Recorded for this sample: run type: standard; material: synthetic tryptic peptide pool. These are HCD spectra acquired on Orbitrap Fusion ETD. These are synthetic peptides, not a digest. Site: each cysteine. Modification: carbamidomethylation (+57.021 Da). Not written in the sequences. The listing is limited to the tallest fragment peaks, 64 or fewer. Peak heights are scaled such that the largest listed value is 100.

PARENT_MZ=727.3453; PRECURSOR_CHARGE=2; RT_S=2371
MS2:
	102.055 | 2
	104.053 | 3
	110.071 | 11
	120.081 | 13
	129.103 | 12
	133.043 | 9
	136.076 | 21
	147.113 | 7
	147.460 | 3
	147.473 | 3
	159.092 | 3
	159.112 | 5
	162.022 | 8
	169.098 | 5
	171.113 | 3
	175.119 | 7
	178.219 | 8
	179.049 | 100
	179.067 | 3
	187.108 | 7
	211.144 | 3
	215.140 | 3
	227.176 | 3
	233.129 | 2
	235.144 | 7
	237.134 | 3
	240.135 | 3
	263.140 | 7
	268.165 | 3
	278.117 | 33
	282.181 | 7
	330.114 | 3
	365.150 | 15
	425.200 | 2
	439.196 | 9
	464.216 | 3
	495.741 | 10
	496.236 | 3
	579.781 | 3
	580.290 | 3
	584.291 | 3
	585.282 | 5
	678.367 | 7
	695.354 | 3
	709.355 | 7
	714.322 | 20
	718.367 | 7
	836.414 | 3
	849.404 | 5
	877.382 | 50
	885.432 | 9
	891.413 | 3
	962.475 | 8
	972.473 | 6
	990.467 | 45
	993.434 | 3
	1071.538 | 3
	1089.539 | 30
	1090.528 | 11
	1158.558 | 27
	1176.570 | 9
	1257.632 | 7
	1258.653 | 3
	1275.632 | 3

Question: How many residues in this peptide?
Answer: Residues: 13.

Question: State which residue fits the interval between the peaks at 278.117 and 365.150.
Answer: The peaks are 87.033 apart, matching serine (S) with residue mass 87.032.

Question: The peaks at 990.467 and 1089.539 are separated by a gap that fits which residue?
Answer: The gap equals 99.072 and corresponds to valine (V), which has a residue mass of 99.068.

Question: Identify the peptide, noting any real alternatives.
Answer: VHSFGGEYLVSVC, 0.99

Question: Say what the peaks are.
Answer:
ion	m/z
y1	179.05
y2	278.12
y3	365.15
y4	464.22
b2	237.13
b6	585.28
b7	714.32
b8	877.38
b8^2	439.20
b9	990.47
b9^2	495.74
b10	1089.54
b11	1176.57
b12	1275.63
b10-H2O	1071.54
b11-H2O	1158.56
b11-H2O^2	579.78
b12-H2O	1257.63
a9	962.48
VS-CO internal	159.11
VS-H2O internal	169.10
VS internal	187.11
Imm-E	102.06
Imm-H	110.07
Imm-F	120.08
Imm-C(cam)	133.04
Imm-Y	136.08
b9^2 iso1	496.24
b11-H2O^2 iso1	580.29
b10 iso1	1090.53
b12-H2O iso1	1258.65

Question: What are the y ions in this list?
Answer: y1, y2, y3 and y4.